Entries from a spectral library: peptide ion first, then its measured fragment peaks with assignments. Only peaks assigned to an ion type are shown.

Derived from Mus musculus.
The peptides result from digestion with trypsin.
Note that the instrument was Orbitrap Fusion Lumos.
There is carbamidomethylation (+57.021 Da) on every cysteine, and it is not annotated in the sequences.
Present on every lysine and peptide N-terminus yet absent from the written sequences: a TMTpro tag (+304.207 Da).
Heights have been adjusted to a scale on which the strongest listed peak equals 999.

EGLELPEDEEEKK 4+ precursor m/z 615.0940
199.107 170 internal PE-28
227.102 109 internal PE
305.214 214 intact tag
342.129 152 internal PED
406.262 43 a1
434.257 178 b1
442.314 50 y2(2+)
451.320 518 y1
471.171 42 internal PEDE
491.278 318 b2
562.352 29 y4-18(2+)
576.367 184 a3
604.362 415 b3
626.873 31 y5-18(2+)
705.410 178 a4
733.405 999 b4
748.907 38 y7-18(2+)
818.493 50 a5
846.488 217 b5
1141.707 102 y4
1270.749 84 y5
1385.776 174 y6
1514.819 129 y7
1611.870 125 y8
Confidence in the match: very strong, 99%